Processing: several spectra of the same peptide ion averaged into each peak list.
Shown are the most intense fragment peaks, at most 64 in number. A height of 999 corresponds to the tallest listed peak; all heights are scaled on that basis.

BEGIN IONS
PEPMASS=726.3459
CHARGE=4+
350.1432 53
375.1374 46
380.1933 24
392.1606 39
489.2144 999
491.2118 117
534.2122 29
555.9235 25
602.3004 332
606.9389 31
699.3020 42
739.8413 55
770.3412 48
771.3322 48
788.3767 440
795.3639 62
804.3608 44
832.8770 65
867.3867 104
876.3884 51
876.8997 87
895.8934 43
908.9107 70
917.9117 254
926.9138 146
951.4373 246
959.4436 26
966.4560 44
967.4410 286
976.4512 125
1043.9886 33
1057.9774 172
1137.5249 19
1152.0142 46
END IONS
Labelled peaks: y4 (489.21), y6 (788.38), y5 (602.30), b18-H2O^2+ (967.44), b17-H2O^2+ (917.91), y7 (951.44), b19^2+ (1057.98), b17^2+ (926.91), b18^2+ (976.45), b8 (867.39), b16^2+ isotope (876.90), b15^2+ (832.88), b14-H2O^2+ (795.36), b13^2+ (739.84), internal YW (350.14), b16^2+ (876.39), b7 (770.34), b7 isotope (771.33), y3-NH3 (375.14), b9 (966.46), b14^2+ (804.36), b6 (699.30), y3 (392.16)
Top candidate: EGVEHFAPVHLFDEGSTVYWIPC[+57.0215]GR (prob. 0.99)
Modified residues: carbamidomethylation on C23; Chemical formula: C133H188N34O38S; Order taken from the database: E1-F6, H10-D13, C23-R25

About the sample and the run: The sample was taken from Zea mays. Method used for fragmentation: CID.